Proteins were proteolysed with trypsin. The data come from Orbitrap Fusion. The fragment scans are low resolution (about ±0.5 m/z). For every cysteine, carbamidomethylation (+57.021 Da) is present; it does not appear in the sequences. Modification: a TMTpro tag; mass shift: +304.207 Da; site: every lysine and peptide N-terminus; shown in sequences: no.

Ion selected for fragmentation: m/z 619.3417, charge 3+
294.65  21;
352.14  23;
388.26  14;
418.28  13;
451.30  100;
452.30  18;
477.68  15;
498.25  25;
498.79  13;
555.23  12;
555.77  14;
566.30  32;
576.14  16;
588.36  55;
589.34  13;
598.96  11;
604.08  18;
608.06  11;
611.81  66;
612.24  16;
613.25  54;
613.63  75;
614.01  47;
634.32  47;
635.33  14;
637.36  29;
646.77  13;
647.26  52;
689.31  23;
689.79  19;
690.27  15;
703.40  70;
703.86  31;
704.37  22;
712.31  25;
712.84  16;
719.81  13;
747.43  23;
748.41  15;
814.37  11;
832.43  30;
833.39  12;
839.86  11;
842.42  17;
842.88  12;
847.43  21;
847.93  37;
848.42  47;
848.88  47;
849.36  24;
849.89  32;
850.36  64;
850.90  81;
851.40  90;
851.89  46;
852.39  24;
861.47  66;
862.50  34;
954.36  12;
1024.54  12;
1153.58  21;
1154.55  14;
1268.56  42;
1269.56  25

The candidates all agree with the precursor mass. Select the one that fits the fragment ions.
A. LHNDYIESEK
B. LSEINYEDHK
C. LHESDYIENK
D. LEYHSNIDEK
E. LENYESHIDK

Answer: B

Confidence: 0.99
Fragment ions: [(294.65, "y2^2"), (418.28, "b1"), (451.30, "y1"), (452.30, "y1 iso1"), (498.25, "y5^2"), (555.77, "y6^2"), (588.36, "y2"), (589.34, "y2 iso1"), (611.81, "y7^2"), (613.63, "precursor-18^3"), (634.32, "b3"), (635.33, "b3 iso1"), (703.40, "y3"), (719.81, "y9^2"), (747.43, "b4"), (814.37, "y4-18"), (832.43, "y4"), (833.39, "y4 iso1"), (861.47, "b5"), (862.50, "b5 iso1"), (1024.54, "b6"), (1153.58, "b7"), (1154.55, "b7 iso1"), (1268.56, "b8"), (1269.56, "b8 iso1")]